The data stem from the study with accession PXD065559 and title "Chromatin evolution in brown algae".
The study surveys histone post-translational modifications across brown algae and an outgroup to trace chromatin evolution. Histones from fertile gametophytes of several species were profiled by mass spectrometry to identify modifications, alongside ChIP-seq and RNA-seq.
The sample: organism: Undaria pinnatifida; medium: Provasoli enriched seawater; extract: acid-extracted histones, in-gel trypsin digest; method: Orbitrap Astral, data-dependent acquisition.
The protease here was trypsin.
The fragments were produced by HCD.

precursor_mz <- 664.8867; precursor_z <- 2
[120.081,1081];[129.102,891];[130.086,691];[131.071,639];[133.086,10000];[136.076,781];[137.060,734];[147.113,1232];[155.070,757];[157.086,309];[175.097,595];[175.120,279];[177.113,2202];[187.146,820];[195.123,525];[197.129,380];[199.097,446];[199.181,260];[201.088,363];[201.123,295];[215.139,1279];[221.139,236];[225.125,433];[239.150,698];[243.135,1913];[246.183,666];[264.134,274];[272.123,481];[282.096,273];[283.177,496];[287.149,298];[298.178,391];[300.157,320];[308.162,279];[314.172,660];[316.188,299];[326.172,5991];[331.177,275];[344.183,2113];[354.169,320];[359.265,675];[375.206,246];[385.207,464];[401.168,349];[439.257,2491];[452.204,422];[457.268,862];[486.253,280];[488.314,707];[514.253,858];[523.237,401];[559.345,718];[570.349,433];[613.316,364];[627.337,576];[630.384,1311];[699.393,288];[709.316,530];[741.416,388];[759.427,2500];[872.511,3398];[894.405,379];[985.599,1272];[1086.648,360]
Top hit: [+27.9949]-TLTLLEAAELVK, probability 0.85; else anything else, probability 0.15
Modifications: formylation on the N-terminus
Chemical formula: C60H105N13O20
Explained intensity: 54%
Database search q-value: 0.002
Protein: 50S ribosomal protein L12 (rpl12, A0A6B7II65)
Protein positions: 14-25
Observed mass: 1327.759 Da
Order taken from the database: T1-L2
Matched peaks: 147.113 is y1+, 246.183 is y2+, 359.265 is y3+, 488.314 is y4+, 559.345 is y5+, 630.384 is y6+, 759.427 is y7+, 872.511 is y8+, 985.599 is y9+, 1086.648 is y10+, 243.135 is b2+, 344.183 is b3+, 457.268 is b4+, 570.349 is b5+, 699.393 is b6+, 129.102 is y1-H2O+, 130.086 is y1-NH3+, 741.416 is y7-H2O+, 225.125 is b2-H2O+, 326.172 is b3-H2O+, 439.257 is b4-H2O+, 215.139 is a2+, 316.188 is a3+, 201.088 is int(EA), 272.123 is int(EAA), 314.172 is int(LEA), 385.207 is int(LEAA), 401.168 is int(EAAE)